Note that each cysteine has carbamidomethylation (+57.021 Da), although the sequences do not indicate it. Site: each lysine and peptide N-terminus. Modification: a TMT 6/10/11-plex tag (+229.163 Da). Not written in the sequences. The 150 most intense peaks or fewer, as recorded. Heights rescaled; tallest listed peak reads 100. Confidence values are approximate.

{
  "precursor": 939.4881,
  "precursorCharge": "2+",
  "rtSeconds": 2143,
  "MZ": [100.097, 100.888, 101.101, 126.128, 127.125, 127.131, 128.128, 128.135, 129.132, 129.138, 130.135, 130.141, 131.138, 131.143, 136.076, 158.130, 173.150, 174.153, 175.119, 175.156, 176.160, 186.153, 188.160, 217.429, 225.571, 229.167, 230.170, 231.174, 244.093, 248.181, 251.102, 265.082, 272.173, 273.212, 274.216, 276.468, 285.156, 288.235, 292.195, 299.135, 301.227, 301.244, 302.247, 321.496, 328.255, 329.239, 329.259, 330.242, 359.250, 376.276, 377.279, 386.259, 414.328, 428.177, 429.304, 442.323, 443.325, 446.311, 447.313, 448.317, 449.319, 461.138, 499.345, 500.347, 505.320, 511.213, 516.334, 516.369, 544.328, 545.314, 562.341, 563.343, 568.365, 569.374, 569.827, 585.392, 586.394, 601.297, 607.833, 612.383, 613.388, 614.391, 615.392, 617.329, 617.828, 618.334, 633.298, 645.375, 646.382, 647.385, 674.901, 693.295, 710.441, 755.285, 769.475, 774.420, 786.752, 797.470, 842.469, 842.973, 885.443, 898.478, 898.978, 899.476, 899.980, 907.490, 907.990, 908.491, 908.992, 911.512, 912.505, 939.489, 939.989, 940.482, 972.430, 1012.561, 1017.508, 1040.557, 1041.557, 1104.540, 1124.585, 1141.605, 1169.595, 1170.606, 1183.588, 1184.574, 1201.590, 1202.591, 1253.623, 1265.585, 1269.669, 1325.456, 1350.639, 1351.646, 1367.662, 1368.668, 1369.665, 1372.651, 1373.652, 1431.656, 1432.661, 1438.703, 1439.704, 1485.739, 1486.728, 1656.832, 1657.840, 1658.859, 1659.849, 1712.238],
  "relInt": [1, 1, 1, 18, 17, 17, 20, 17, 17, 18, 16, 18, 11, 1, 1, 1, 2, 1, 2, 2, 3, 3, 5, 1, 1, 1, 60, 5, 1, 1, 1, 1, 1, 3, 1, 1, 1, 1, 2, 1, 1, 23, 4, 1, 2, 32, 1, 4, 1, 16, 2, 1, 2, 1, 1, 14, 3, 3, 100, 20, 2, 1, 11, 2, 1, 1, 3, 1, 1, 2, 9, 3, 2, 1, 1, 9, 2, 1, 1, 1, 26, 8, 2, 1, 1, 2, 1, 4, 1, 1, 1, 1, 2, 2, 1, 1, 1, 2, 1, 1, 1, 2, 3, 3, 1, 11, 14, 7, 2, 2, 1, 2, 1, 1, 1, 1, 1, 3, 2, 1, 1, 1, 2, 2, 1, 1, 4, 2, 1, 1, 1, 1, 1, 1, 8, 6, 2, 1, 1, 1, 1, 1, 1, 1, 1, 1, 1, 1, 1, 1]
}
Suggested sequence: VLGNPSNEEM[+15.9949]N[+0.9840]AK
Chance of being right: 99%
Monoisotopic mass: 1876.9606 Da; Mass error: +0.5 ppm; Matched intensity: 89%; Organism: Mus musculus; Observed mass: 1876.962 Da; Order taken from the database: none
Marked peaks:
447.313 y2
230.170 whole tag
329.239 b1
613.388 b4
301.244 a1
448.317 y2 iso1
128.128 tag reporter
130.141 tag reporter
129.138 tag reporter
126.128 tag reporter
127.125 tag reporter
127.131 tag reporter
129.132 tag reporter
128.135 tag reporter
376.276 y1
130.135 tag reporter
907.990 prec-CH4SO++ iso1
442.323 b2
499.345 b3
131.138 tag reporter
907.490 prec-CH4SO++
585.392 a4
562.341 y3
1367.662 b11-CH4SO
614.391 b4 iso1
908.491 prec-CH4SO++ iso2
1368.668 b11-CH4SO iso1
231.174 whole tag iso1
1201.590 y9-CH4SO
330.242 b1 iso1
645.375 y4-CH4SO
302.247 a1 iso1
443.325 b2 iso1
1040.557 b8
563.343 y3 iso1
1369.665 b11-CH4SO iso2
449.319 y2 iso2
586.394 a4 iso1
939.489 prec++
1202.591 y9-CH4SO iso1
1169.595 b9
414.328 a2
377.279 y1 iso1
908.992 prec-CH4SO++ iso3
911.512 b7
1170.606 b9 iso1
500.347 b3 iso1
797.470 b6
1041.557 b8 iso1
710.441 b5
545.314 y3-NH3
615.392 b4 iso2
774.420 y5-CH4SO
1485.739 y12-CH4SO
939.989 prec++ iso1
646.382 y4-CH4SO iso1
1373.652 y11-CH4SO iso1
428.177 int PSNE
1372.651 y11-CH4SO
131.143 tag reporter
1012.561 a8
1265.585 y9
1431.656 b11
1438.703 b12-CH4SO
769.475 a6
285.156 int LGN
299.135 int NPS
544.328 y3-H2O
1432.661 b11 iso1
1017.508 y7-CH4SO
601.297 y9-CH4SO++
633.298 y9++
244.093 int NE
1104.540 y8-CH4SO
429.304 y2-H2O
1141.605 a9
1439.704 b12-CH4SO iso1
647.385 y4-CH4SO iso2
359.250 y1-NH3

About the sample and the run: The sample is from Mus musculus. Sample details: strain: C57BL/6 background; material: tibialis anterior muscle; health: mixed: healthy and Duchenne muscular dystrophy models; time: 16 weeks of age; multiplexed genotypes: wild type, mdx, mdx52 (3 mice each); fraction: IEF fraction 22. Digestion was done with trypsin. Peptides were fragmented with HCD and the spectra were recorded on Q Exactive.